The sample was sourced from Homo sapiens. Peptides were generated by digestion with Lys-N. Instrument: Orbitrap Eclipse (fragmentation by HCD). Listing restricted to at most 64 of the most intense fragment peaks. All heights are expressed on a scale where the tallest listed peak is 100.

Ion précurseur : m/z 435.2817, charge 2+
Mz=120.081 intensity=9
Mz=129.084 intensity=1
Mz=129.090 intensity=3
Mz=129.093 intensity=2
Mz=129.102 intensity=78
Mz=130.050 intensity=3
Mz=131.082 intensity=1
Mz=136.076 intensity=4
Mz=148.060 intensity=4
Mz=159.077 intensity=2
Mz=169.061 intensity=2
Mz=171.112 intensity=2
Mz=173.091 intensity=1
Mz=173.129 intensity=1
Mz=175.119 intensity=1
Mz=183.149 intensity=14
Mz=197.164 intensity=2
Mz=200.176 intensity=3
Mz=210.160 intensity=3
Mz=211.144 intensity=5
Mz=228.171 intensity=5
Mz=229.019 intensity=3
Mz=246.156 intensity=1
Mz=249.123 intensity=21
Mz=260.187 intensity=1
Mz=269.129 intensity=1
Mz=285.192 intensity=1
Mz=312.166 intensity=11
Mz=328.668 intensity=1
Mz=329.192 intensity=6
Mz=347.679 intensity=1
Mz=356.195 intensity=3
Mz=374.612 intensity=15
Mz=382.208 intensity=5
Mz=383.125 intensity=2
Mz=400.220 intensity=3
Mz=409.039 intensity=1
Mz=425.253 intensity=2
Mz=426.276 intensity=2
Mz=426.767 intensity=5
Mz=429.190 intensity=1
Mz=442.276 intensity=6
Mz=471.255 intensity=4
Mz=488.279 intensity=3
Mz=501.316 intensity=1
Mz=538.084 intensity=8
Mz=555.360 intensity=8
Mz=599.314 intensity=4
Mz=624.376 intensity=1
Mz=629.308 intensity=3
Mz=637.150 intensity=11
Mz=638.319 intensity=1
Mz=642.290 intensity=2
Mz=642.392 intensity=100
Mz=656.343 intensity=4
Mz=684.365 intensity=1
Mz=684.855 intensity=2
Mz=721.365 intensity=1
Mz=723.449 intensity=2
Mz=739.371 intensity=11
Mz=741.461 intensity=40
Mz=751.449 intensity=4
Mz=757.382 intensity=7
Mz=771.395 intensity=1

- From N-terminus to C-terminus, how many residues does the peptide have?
  Residues: 8.

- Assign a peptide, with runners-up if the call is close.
  KVSIIPRG - 99%

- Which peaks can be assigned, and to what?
  y3 = 329.192, y4 = 442.276, y5 = 555.360, y6 = 642.392, y7 = 741.461, b2 = 228.171, y3-NH3 = 312.166, y4-NH3 = 425.253, y6-H2O = 624.376, y7-H2O = 723.449, b2-H2O = 210.160, b2-NH3 = 211.144, a2 = 200.176, precursor-H2O 2+ = 426.276, precursor-NH3 2+ = 426.767

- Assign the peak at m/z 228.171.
  m/z 228.171 represents b2, namely the first 2 residues (KV), charge 1+.

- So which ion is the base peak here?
  m/z 642.392, ion y6, the last 6 residues (SIIPRG), charge 1+.

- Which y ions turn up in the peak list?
  y3, y4, y5, y6 and y7.